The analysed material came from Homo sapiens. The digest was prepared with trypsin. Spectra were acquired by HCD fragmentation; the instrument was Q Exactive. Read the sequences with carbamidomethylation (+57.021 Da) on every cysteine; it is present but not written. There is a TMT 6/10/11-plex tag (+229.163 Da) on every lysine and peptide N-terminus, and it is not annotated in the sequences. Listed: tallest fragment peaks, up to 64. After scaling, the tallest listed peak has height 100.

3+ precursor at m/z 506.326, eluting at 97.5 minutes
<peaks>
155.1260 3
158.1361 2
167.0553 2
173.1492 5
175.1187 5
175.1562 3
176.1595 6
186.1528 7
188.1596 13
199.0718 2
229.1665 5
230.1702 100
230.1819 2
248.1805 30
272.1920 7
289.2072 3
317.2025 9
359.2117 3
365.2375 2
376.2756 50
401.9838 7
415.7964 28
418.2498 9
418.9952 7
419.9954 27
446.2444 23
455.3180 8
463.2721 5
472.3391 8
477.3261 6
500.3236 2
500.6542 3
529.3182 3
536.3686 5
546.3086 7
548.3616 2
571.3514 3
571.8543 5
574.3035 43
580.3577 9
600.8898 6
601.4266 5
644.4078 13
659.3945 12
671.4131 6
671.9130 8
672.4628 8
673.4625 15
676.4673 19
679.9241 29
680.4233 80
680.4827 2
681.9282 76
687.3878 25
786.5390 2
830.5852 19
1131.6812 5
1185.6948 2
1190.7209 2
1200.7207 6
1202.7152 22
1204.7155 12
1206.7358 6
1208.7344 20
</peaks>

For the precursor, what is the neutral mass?
From (m/z − 1.00728) × 3 we get 1515.956 Da.

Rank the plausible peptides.
SEQLPKK, probability 98%

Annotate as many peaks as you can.
230.1702 -> tag ion | 376.2756 -> y1 | 574.3035 -> b3 | 415.7964 -> y3(2+) | 687.3878 -> b4 | 446.2444 -> b2 | 830.5852 -> y3 | 659.3945 -> a4 | 418.2498 -> a2 | 317.2025 -> b1 | 472.3391 -> y4(2+) | 546.3086 -> a3 | 600.8898 -> y6(2+) | 536.3686 -> y5(2+) | 500.6542 -> p-NH3(3+) | 571.3514 -> b6(2+) | 289.2072 -> a1 | 500.3236 -> p-H2O(3+)

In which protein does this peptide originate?
Peptidyl-prolyl cis-trans isomerase FKBP3 (FKBP3, Q00688), residues 17 to 23.